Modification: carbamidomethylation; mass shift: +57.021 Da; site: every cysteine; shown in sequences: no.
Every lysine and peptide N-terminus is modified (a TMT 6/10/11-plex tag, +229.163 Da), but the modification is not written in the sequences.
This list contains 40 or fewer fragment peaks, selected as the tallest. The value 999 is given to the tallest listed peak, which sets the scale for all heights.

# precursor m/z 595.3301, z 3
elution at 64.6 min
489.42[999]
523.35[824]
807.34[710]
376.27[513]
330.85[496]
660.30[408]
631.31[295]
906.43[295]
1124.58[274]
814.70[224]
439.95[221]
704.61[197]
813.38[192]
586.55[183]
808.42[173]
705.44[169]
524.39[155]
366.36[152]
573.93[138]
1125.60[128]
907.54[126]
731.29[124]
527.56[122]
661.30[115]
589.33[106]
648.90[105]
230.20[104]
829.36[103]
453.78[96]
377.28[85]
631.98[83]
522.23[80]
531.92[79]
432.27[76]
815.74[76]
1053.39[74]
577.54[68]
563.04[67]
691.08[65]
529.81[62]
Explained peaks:
y6²⁺	489.42
y2	523.35
b5	807.34
y1	376.27
y3²⁺	330.85
y3	660.30
b9²⁺	631.31
b6	906.43
b8	1124.58
y5²⁺	439.95
y8-H2O²⁺	586.55
b5 13C	808.42
y2 13C	524.39
y4²⁺	366.36
b8 13C	1125.60
b6 13C	907.54
y4	731.29
b7²⁺	527.56
y3 13C	661.30
prec-H2O³⁺	589.33
b6²⁺	453.78
y1 13C	377.28
b2	432.27
b7	1053.39
b8²⁺	563.04
Interpretation: AMYPDVFAHFK
Assignment confidence: strong
PTMs: only the fixed ones; Formula: C80[13C]8H128N16[15N]2O19S; Bond coverage: 7 of 10; Protein match: Pyruvate carboxylase, mitochondrial (PC, P11498); Residues: 1011-1021; Precursor neutral mass: 1782.968 Da

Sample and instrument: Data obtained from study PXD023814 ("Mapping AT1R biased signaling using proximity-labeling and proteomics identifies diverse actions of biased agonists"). The sample derives from Homo sapiens. Sample details: material: cells (streptavidin-enriched proximity-labeled proteins); genotype: doxycycline-inducible AT1R-APEX overexpression; extract: biotin-streptavidin enrichment; method: TMT multiplexed labeling, Orbitrap. Digestion protease: trypsin. Ions fragmented via CID. Expect fragment mass errors of up to 0.5 m/z.